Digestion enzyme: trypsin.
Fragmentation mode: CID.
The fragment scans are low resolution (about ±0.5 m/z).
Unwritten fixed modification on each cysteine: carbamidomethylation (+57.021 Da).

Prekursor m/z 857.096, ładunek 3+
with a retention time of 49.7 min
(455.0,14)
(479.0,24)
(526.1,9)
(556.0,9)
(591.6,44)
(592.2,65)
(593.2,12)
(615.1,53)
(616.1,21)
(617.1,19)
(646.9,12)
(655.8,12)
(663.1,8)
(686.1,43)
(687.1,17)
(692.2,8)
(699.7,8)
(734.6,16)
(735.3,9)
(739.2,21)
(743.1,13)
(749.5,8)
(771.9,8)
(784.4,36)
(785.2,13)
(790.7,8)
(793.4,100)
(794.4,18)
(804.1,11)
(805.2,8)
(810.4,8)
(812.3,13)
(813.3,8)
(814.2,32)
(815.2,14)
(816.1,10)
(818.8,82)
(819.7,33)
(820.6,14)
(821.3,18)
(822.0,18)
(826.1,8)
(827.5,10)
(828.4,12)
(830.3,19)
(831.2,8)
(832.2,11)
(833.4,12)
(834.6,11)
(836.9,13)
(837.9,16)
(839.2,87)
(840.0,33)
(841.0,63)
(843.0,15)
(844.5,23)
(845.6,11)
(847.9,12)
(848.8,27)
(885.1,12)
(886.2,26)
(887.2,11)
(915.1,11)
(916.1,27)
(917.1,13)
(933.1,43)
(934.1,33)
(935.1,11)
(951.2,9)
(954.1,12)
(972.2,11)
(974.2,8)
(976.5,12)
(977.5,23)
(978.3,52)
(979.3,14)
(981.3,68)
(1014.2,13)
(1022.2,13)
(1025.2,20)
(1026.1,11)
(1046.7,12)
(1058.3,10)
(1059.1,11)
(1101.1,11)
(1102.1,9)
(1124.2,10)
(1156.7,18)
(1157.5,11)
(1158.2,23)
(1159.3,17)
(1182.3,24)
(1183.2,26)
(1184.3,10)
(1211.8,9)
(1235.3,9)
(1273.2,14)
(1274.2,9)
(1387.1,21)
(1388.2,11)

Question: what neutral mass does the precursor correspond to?
Computed: 2568.266 Da. Method: (m/z − 1.00728) × 3.

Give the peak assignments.
y17^2+ 818.8
y12^2+ 592.2
y6 615.1
b19^2+ 978.3
y7 686.1
b8 933.1
b8 M+1 934.1
y8 814.2
y12 1182.3
y6 M+1 616.1
y23^2+ 1156.7
y7 M+1 687.1
b16^2+ 843.0
y8 M+1 815.2
y13^2+ 655.8
y21^2+ 1058.3

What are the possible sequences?
EQPVYNMAPASAQPLSAQAPTQAAK
Estimated probability: 99%

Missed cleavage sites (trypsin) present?
There are none.